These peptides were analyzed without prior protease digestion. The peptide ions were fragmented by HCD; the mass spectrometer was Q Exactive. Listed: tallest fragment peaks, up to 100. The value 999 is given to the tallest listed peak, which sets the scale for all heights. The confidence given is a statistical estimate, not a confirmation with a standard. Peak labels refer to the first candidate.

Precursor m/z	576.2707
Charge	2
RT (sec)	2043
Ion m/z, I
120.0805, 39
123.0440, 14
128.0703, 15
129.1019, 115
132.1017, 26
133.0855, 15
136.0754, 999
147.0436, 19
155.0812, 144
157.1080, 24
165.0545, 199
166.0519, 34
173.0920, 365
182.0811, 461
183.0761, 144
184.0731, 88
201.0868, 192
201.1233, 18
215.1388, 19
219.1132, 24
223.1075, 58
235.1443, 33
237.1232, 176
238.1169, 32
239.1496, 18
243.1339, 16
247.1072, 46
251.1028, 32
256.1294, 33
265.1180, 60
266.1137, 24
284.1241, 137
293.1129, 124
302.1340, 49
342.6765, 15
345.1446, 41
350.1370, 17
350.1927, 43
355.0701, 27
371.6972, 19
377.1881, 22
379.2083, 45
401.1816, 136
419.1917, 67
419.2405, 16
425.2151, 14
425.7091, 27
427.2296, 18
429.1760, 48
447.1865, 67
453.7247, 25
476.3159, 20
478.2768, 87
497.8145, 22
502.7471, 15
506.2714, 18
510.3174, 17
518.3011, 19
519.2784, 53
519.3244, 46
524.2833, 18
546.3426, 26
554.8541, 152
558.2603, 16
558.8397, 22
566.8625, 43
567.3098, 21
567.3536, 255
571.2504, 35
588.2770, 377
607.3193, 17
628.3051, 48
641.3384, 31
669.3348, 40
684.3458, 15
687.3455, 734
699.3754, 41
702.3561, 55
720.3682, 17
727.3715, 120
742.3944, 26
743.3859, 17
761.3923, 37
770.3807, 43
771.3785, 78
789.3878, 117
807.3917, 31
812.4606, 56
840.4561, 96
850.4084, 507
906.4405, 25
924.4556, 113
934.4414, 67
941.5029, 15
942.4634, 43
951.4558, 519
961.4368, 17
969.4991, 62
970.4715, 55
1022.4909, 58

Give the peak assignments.
mz,ion
182.0811,y1 +Y
345.1446,y2 +Y
588.2770,y4 +RS
687.3455,y5 +V
850.4084,y6 +Y
425.7091,y6^2
951.4558,y7 +T
1022.4909,y8 +A
201.0868,b2 +EA
302.1340,b3 +T
720.3682,b6 +YVR
807.3917,b7 +S
571.2504,y4-NH3
669.3348,y5-H2O
502.7471,y8-H2O^2
183.0761,b2-H2O
284.1241,b3-H2O
447.1865,b4-H2O
702.3561,b6-H2O
789.3878,b7-H2O
173.0920,a2
223.1075,int. SY-CO
237.1232,int. TY-CO
247.1072,int. TY-H2O
251.1028,int. SY
265.1180,int. TY
419.2405,int. YVR
506.2714,int. YVRS
136.0754,Y immonium

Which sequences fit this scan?
EATYVRSYY
Posterior probability: 99%
Runners-up: none

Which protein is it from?
Pleckstrin homology domain-containing family B member 1 (PLEKHB1, Q9UF11), residues 185 to 193.